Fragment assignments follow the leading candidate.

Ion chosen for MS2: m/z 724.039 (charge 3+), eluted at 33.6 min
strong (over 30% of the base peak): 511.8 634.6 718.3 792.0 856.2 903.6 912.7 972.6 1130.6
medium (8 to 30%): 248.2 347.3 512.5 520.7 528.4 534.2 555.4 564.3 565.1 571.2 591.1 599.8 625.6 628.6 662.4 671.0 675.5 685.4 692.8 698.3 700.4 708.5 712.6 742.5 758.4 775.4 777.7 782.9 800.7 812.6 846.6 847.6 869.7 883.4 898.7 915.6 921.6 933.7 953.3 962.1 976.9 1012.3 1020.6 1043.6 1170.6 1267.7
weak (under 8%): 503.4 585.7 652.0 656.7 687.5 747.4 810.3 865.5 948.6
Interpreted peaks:
248.2: y2
347.3: y3
520.7: b9(2+)
555.4: b10-H2O(2+)
564.3: b10(2+)
599.8: b11(2+)
628.6: b12(2+)
634.6: y13(2+)
652.0: y19(3+)
656.7: b13(2+)
662.4: b6
671.0: y20(3+)
685.4: b14(2+)
687.5: y6
698.3: y14(2+)
718.3: parent-H2O(3+)
742.5: b15(2+)
747.4: a7
758.4: b7-NH3
775.4: b7
782.9: b16-H2O(2+)
792.0: b16(2+)
856.2: b17(2+)
869.7: y17(2+)
903.6: b8 or b18-H2O(2+)
912.7: b18(2+)
915.6: y9
933.7: y18(2+)
962.1: b19(2+)
972.6: y10
976.9: y19(2+)
1043.6: y11
1130.6: y12
1267.7: y13
What it could be:
1) C[+57.0215]GSKDNIKHSAGGGNVQIVTK, probability 99%
Mods: carbamidomethylation on C1; Calculated mass: 2169.0960 Da; Matched intensity: 67%; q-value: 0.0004; Neutral mass: 2169.095 Da; Residues whose order the peaks leave open: D5-N6, T20-K21

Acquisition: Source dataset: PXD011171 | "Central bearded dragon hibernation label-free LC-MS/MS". In terms of species, the sample is from Pogona vitticeps. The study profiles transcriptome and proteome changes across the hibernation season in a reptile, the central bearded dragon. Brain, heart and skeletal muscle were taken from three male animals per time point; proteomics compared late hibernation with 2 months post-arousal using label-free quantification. The protease used was trypsin. Analysis was carried out on Orbitrap Fusion Lumos. The fragment scans are low resolution (about ±0.5 m/z).